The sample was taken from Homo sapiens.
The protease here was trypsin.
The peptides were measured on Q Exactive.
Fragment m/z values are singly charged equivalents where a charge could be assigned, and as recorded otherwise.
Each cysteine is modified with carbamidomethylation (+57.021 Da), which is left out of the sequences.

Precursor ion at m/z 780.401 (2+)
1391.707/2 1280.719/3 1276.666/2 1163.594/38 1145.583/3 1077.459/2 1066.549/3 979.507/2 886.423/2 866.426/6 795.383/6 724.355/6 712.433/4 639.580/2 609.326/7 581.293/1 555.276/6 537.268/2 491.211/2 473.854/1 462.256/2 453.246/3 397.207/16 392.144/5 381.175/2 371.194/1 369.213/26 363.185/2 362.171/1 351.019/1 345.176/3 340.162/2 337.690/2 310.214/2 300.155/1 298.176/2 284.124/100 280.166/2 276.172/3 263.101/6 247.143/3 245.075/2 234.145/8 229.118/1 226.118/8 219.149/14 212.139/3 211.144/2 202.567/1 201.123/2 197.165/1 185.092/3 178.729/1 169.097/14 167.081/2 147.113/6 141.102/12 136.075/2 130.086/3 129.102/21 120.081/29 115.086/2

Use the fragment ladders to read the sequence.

Precursor (2+) at m/z 780.401: neutral mass 1558.787 Da.

y ladder from the C-terminus, baseline water + proton = 19.018:
y1 147.113: +128.095 = K
y2 234.145: +87.032 = S
y3 363.185: +129.040 = E
y4 462.256: +99.071 = V
y5 609.326: +147.070 = F
y6 724.355: +115.029 = D
y7 795.383: +71.028 = A
y8 866.426: +71.043 = A
y9 979.507: +113.081 = L/I
y10 1066.549: +87.042 = S
y11 1163.594: +97.045 = P
y12 1276.666: +113.072 = L/I
y13 1391.707: +115.041 = D
From the end of the y ladder to the whole peptide (MH+): 168.09 = perhaps A + P (order unknown)

Starting from a proton (1.007), the b series reads from the N-terminus:
b2 169.097: +168.090 = perhaps A + P (order unknown)
b3 284.124: +115.027 = D
b4 397.207: +113.083 = L/I
b6 581.293: +184.086 = perhaps P + S (order unknown)

Sequence with mass gaps: [168.090 Da]DLPSLAADFVESK. Read L as L or I.

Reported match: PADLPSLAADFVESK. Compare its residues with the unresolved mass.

The gap of 168.090 is PA, calculated 168.090.
Peptide mass: 1558.788 Da (calculated).

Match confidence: 99%
Peak labels: 147.11 -> y1 | 234.15 -> y2 | 363.19 -> y3 | 462.26 -> y4 | 609.33 -> y5 | 724.36 -> y6 | 795.38 -> y7 | 866.43 -> y8 | 979.51 -> y9 | 1066.55 -> y10 | 1163.59 -> y11 | 1276.67 -> y12 | 1391.71 -> y13 | 169.10 -> b2 | 284.12 -> b3 | 397.21 -> b4 | 581.29 -> b6 | 129.10 -> y1-H2O | 130.09 -> y1-NH3 | 345.18 -> y3-H2O | 1145.58 -> y11-H2O | 141.10 -> a2 | 369.21 -> a4 | 167.08 -> int. PS-H2O | 185.09 -> int. PS | 201.12 -> int. SL | 211.14 -> int. LP | 219.15 -> int. FV-CO | 229.12 -> int. DL | 247.14 -> int. FV | 263.10 -> int. DF | 280.17 -> int. LPS-H2O | 298.18 -> int. LPS | 300.16 -> int. ADL | 362.17 -> int. DFV | 371.19 -> int. LAAD | 491.21 -> int. DFVE | 555.28 -> int. PSLAAD | 120.08 -> Imm-F